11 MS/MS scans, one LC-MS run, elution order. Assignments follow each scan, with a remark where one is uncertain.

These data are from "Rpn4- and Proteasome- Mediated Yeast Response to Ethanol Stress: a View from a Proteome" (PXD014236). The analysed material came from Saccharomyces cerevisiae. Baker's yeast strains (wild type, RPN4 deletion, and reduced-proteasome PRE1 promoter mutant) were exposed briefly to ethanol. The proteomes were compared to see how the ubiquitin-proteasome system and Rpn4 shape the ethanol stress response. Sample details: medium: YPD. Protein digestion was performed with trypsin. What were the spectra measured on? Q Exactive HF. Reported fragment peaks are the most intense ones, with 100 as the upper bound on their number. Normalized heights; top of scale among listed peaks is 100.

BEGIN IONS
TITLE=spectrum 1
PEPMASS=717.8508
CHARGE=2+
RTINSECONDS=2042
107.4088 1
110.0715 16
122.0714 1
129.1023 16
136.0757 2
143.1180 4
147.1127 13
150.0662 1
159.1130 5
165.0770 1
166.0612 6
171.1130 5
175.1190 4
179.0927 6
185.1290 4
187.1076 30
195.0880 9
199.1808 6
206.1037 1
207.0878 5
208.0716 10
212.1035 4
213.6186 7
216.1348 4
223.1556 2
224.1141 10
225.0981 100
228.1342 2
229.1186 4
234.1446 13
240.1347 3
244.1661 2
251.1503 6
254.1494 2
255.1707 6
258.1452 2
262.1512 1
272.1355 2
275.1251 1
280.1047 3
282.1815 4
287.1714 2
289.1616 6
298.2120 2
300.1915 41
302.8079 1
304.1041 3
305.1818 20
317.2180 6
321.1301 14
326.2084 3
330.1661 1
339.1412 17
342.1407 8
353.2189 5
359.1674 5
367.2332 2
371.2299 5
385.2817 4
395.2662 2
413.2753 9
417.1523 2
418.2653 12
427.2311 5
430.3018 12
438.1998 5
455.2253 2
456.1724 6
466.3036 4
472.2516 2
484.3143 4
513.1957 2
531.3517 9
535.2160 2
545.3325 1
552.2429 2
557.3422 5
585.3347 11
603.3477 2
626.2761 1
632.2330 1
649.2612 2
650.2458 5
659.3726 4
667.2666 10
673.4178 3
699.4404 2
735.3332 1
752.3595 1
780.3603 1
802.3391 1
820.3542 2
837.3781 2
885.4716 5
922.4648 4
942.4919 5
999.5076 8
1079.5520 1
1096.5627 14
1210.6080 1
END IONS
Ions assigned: y1+ +K at 147.1127, y3+ +GI at 317.2180, y4+ +L at 430.3018, y5+ +D at 545.3325, y6+ +N at 659.3726, y8+ +PE at 885.4716, y9+ +G at 942.4919, y10+ +G at 999.5076, y11+ +P at 1096.5627, y12+ +N at 1210.6080, b2+ +SH at 225.0981, b3+ +N at 339.1412, y1-H2O+ at 129.1023, y3-NH3+ at 300.1915, y4-NH3+ at 413.2753, b2-H2O+ at 207.0878, b3-H2O+ at 321.1301, internal LG-CO at 143.1180, internal LG at 171.1130, internal NP at 212.1035, internal DL at 229.1186, internal PGGPE at 438.1998, internal PEND at 456.1724, internal PGGPEN at 552.2429, internal PENDLG at 626.2761, Imm-H at 110.0715
Possible identities:
* SHNPGGPENDLGIK [0.99]
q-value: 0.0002; Protein's organism: Saccharomyces cerevisiae

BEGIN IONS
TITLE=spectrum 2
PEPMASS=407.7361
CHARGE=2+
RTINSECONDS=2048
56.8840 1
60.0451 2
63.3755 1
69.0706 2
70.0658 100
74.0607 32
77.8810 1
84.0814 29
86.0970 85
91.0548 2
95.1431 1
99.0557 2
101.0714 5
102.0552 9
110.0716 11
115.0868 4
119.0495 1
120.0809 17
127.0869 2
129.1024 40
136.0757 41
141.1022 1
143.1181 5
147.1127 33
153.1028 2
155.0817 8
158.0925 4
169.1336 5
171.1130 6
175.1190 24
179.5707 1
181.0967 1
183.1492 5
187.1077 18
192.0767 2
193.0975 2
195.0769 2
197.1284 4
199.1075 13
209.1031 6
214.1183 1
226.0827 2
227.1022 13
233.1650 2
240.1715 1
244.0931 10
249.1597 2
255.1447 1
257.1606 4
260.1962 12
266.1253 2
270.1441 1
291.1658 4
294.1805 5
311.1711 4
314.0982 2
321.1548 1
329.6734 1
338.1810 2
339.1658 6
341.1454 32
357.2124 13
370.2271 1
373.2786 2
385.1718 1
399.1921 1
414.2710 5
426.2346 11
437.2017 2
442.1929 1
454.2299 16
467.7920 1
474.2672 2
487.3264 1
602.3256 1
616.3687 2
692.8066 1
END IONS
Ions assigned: y1+ +K at 147.1127, y2+ +I at 260.1962, y3+ +L at 373.2786, y4+ +N at 487.3264, y5+ +E at 616.3687, y6++ +P at 357.2124, b2+ +TP at 199.1075, b4+ +EN at 442.1929, y1-H2O+ at 129.1024, b2-H2O+ at 181.0967, a1+ at 74.0607, a2+ at 171.1130, internal EN-H2O at 226.0827, internal PE at 227.1022, internal EN at 244.0931, internal PEN at 341.1454, internal PENL at 454.2299, Imm-P at 70.0658, Imm-K-NH3 at 84.0814, Imm-L/I at 86.0970, Imm-E at 102.0552
Possible identities:
* TPENLIK [0.85]
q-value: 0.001; Protein's organism: Saccharomyces cerevisiae

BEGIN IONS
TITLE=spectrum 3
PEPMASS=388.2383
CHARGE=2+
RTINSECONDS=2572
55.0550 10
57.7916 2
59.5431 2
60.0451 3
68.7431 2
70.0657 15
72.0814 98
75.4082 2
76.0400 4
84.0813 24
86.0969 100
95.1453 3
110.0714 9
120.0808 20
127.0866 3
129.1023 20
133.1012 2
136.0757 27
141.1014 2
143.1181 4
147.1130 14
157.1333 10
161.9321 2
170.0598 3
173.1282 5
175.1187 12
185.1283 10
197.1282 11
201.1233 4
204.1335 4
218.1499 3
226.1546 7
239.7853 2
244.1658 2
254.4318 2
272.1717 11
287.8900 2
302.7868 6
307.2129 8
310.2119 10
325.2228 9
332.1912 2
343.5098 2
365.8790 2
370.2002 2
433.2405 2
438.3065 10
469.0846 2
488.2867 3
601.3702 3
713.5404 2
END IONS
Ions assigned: y1+ +G at 76.0400, b2+ +KP at 226.1546, b3+ +V at 325.2228, b4+ +L at 438.3065, b5+ +Y at 601.3702, y4-H2O+ at 433.2405, b3-H2O+ at 307.2129, internal PV at 197.1282, internal PVL at 310.2119, Imm-P at 70.0657, Imm-V at 72.0814, Imm-K-NH3 at 84.0813, Imm-L/I at 86.0969, Imm-Y at 136.0757
Possible identities:
* KPVLYVG [0.65]

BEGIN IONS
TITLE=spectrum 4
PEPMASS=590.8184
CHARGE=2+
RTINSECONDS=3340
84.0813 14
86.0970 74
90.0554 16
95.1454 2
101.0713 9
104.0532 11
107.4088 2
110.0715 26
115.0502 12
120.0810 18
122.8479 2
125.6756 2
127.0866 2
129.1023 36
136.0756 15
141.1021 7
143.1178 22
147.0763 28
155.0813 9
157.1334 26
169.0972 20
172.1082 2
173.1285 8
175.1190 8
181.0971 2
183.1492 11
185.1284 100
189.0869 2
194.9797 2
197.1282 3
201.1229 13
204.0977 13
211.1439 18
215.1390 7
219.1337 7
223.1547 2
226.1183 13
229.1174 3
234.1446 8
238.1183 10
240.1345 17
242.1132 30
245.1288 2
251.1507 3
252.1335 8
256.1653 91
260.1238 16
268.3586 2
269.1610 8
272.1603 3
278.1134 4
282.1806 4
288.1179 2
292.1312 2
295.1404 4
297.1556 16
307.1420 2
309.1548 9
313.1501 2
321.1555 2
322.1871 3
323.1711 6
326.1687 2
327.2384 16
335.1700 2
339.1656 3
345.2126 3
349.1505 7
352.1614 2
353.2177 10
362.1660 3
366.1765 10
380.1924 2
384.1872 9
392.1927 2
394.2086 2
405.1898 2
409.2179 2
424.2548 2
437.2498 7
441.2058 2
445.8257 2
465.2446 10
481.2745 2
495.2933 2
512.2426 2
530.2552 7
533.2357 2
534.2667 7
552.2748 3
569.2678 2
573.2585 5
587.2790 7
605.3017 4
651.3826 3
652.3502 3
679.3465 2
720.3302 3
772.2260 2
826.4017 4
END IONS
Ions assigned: y1+ +A at 90.0554, y2+ +G at 147.0763, y3+ +G at 204.0977, y5+ +SA at 362.1660, y7+ +PA at 530.2552, y8+ +G at 587.2790, y11+ +PAA at 826.4017, b2+ +LA at 185.1284, b3+ +A at 256.1653, b8+ at 651.3826, y7-H2O+ at 512.2426, y8-H2O+ at 569.2678, a2+ at 157.1334, internal AGP at 226.1183, internal PAA at 240.1345, internal PAAG at 297.1556, internal GPAS at 313.1501, internal PASAG at 384.1872, internal PAAGP at 394.2086, internal PASAGG at 441.2058, internal PAAGPA at 465.2446, Imm-L/I at 86.0970
Possible identities:
* LAAVPAAGPASAGGA [0.99]
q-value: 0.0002; Protein's organism: Saccharomyces cerevisiae

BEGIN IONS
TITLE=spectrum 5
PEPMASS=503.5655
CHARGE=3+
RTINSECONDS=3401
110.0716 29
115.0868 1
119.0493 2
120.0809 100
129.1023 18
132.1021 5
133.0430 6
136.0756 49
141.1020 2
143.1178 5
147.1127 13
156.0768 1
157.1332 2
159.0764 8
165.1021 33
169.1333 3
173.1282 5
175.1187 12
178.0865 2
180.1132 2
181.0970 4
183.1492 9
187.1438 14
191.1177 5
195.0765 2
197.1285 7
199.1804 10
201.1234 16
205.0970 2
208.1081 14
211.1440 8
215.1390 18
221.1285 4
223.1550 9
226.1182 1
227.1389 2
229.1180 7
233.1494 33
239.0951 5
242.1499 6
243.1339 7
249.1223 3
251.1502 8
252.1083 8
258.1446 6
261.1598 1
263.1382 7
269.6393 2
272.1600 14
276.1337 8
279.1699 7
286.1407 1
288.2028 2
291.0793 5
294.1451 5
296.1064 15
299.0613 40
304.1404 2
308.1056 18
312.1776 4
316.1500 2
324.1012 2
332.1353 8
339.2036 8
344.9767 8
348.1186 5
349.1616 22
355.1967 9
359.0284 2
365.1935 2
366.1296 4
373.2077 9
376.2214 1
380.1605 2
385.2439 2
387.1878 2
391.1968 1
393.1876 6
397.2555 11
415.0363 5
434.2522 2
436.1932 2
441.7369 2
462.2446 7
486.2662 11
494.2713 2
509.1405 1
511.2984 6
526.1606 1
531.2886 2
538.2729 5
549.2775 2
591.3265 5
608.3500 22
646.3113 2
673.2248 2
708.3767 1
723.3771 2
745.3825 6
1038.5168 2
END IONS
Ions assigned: y1+ +K at 147.1127, y3+ +HI at 397.2555, y4+ +N at 511.2984, y5+ +P at 608.3500, y6+ +D at 723.3771, y9+ +SDL at 1038.5168, b2+ +FC[+57.0215] at 308.1056, b5+ +YSD at 673.2248, y1-H2O+ at 129.1023, y4-NH3+ at 494.2713, y5-NH3+ at 591.3265, internal SDL at 316.1500, internal YSD-H2O at 348.1186, internal PNH at 349.1616, internal NHI at 365.1935, internal YSD at 366.1296, internal PNHI at 462.2446, internal C[+57.0215]YSD at 526.1606, Imm-H at 110.0716, Imm-F at 120.0809, Imm-C(cam) at 133.0430, Imm-Y at 136.0756
Possible identities:
* FC[+57.0215]YSDLDPNHIK [0.98]
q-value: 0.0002; Protein's organism: Saccharomyces cerevisiae

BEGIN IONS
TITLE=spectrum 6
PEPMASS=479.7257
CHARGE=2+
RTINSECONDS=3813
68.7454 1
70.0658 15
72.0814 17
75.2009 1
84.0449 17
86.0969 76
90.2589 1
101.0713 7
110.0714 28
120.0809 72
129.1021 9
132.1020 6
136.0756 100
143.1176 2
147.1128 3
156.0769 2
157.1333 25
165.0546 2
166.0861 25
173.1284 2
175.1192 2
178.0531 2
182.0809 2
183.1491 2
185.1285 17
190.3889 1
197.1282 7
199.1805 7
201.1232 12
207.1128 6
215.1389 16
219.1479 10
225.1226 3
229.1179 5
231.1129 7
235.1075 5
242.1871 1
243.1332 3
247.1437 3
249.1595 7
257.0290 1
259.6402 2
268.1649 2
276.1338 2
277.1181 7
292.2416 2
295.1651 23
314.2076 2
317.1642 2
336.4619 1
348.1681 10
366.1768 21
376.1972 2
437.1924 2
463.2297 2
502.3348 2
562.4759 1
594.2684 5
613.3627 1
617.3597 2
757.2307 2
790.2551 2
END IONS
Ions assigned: y1+ +F at 166.0861, b2+ +DL at 229.1179, b3+ +H at 366.1768, b4+ +P at 463.2297, b5+ +M at 594.2684, y2-H2O+ at 276.1338, y2-NH3+ at 277.1181, b3-H2O+ at 348.1681, a2+ at 201.1232, Imm-P at 70.0658, Imm-Q-NH3 at 84.0449, Imm-L/I at 86.0969, Imm-Q at 101.0713, Imm-H at 110.0714, Imm-F at 120.0809
Possible identities:
* DLHPMAQF [0.60]

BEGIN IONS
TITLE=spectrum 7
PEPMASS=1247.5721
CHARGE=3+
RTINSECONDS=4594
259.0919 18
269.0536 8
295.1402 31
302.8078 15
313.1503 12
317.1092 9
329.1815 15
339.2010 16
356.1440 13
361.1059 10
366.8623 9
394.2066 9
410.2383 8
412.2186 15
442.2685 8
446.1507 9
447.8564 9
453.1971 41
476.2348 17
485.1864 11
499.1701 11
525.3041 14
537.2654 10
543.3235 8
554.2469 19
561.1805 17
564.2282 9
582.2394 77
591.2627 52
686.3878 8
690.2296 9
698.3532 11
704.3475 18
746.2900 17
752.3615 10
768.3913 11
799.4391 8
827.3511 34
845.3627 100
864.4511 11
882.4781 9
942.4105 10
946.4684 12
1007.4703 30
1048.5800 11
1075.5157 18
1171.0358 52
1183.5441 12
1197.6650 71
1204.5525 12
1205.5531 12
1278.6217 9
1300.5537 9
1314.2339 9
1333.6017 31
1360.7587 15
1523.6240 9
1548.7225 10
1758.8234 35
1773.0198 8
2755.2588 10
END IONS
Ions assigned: y4+ at 476.2348, y5+ +D at 591.2627, y6+ +I at 704.3475, y8+ +EL at 946.4684, y9+ +E at 1075.5157, y10+ +E at 1204.5525, y11+ +E at 1333.6017, y15+ at 1758.8234, b3+ +SND at 317.1092, b4+ +E at 446.1507, b5+ +D at 561.1805, b7+ +GK at 746.2900, b8+ +V at 845.3627, b9+ +P at 942.4105, b11+ +QL at 1183.5441, y3-H2O+ at 329.1815, b8-H2O+ at 827.3511, internal PNT-H2O at 295.1402, internal PNT at 313.1503, internal PQL at 339.2010, internal PEE at 356.1440, internal EPPE at 453.1971, internal PEEE at 485.1864, internal PPEEE at 582.2394, y10+ M+1 at 1205.5531
Possible identities:
* SNDEDGKVPQLSEPPEEEPNTIEEEELIDEEAK picked at isotope +2 [0.90]
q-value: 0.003; Protein's organism: Saccharomyces cerevisiae

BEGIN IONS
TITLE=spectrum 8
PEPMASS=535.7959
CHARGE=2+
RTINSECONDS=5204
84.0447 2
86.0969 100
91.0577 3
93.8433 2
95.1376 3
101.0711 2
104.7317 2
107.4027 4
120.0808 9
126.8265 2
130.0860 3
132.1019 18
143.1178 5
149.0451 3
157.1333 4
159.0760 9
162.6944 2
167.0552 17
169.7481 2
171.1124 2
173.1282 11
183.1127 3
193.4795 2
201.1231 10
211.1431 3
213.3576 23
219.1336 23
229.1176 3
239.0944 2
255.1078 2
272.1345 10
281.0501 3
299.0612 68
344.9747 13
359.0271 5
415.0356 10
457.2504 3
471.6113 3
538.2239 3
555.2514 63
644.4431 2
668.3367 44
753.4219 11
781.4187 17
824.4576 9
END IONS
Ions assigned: y1+ +L at 132.1019, y2+ +S at 219.1336, b2+ +RD at 272.1345, b5+ +PAD at 555.2514, b6+ +L at 668.3367, b7+ +L at 781.4187, y2-H2O+ at 201.1231, b2-NH3+ at 255.1078, b5-NH3+ at 538.2239, a7+ at 753.4219, internal AS at 159.0760, internal DL at 229.1176, Imm-L/I at 86.0969
Possible identities:
* RDPADLLASL [0.99]
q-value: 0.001; Protein's organism: Saccharomyces cerevisiae

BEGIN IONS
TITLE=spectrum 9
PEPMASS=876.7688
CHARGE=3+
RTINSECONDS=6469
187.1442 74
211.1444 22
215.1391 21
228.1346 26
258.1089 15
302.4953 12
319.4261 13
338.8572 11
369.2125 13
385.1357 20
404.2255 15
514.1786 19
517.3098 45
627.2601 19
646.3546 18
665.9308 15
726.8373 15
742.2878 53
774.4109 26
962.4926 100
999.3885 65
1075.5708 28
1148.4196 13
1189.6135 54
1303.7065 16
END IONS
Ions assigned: y3+ +QTR at 404.2255, y4+ +L at 517.3098, y5+ +E at 646.3546, y6+ +Q at 774.4109, y8+ +ST at 962.4926, y9+ +L at 1075.5708, y10+ +N at 1189.6135, b2+ +TL at 215.1391, b4+ +PG at 369.2125, a2+ at 187.1442, internal LP at 211.1444, internal LN at 228.1346, internal QE at 258.1089, internal PGDD at 385.1357, internal PGDDE at 514.1786, internal PGDDEL at 627.2601
Possible identities:
* TLPGDDELDQEILNLSTQELQTR [0.90]
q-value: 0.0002; Protein's organism: Saccharomyces cerevisiae

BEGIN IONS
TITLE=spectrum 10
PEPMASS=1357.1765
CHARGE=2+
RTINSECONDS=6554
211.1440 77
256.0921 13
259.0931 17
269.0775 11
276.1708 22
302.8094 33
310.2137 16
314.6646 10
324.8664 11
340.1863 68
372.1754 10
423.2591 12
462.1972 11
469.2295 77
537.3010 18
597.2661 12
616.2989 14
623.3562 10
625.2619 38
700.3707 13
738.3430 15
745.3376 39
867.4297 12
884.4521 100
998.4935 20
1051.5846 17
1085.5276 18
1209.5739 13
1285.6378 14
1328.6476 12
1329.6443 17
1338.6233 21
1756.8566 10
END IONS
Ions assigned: y3+ +YLK at 423.2591, y4+ +N at 537.3010, y5+ +Y at 700.3707, y7+ +PS at 884.4521, y8+ +N at 998.4935, y9+ +S at 1085.5276, y11+ +SL at 1285.6378, b3+ +VLP at 310.2137, y7-NH3+ at 867.4297, internal PLE at 340.1863, internal LEE at 372.1754, internal NPSY at 462.1972, internal PLEE at 469.2295, internal PLEEF at 616.2989, internal PSYNY at 625.2619, internal PSYNYL at 738.3430, internal PLEEFE at 745.3376
Possible identities:
* VLPLEEFENLNESLSNPSYNYLK picked at isotope +1 [0.85]
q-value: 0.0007; Protein's organism: Saccharomyces cerevisiae

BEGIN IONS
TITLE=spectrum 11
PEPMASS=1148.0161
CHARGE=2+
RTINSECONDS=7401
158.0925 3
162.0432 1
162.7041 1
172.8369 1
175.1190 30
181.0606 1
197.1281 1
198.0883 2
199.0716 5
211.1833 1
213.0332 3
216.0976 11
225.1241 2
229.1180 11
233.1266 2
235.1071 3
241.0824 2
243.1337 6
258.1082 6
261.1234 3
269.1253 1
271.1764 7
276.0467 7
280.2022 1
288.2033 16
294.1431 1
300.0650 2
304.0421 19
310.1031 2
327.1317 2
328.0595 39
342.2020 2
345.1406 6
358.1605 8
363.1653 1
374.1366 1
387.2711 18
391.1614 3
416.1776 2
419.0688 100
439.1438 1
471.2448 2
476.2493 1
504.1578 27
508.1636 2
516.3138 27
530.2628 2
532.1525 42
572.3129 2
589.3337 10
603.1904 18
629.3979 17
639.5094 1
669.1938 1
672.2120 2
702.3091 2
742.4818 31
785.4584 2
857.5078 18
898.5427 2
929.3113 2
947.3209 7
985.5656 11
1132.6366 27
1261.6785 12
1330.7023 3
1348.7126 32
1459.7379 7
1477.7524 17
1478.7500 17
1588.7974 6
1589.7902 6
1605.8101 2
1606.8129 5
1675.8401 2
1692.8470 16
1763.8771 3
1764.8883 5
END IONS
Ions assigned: y1+ +R at 175.1190, y2+ +I at 288.2033, y3+ +V at 387.2711, y4+ +E at 516.3138, y5+ +I at 629.3979, y6+ +I at 742.4818, y7+ +D at 857.5078, y8+ +Q at 985.5656, y9+ +F at 1132.6366, y10+ +E at 1261.6785, y11+ +S at 1348.7126, y12+ +E at 1477.7524, y13+ +Q at 1605.8101, y14+ +S at 1692.8470, y15+ +A at 1763.8771, b2+ +C[+39.9949]C[+57.0215] at 304.0421, b3+ +D at 419.0688, b4+ +L at 532.1525, b5+ +A at 603.1904, b8+ +SQE at 947.3209, y1-NH3+ at 158.0925, y2-NH3+ at 271.1764, y11-H2O+ at 1330.7023, y12-H2O+ at 1459.7379, y13-NH3+ at 1588.7974, b6-H2O+ at 672.2120, b8-H2O+ at 929.3113, a2+ at 276.0467, a4+ at 504.1578, internal SQ-H2O at 198.0883, internal SQ at 216.0976, internal IE-H2O at 225.1241, internal DL at 229.1180, internal IE at 243.1337, internal QE at 258.1082, internal SQE-H2O at 327.1317, internal DII at 342.2020, internal SQE at 345.1406, internal FQD at 391.1614, internal ASQE at 416.1776, internal DIIE at 471.2448, y12+ M+1 at 1478.7500, y13-NH3+ M+1 at 1589.7902, y15+ M+1 at 1764.8883
Possible identities:
* C[+39.9949]C[+57.0215]DLASQESEFQDIIEVIR [0.90]
Protein's organism: Saccharomyces cerevisiae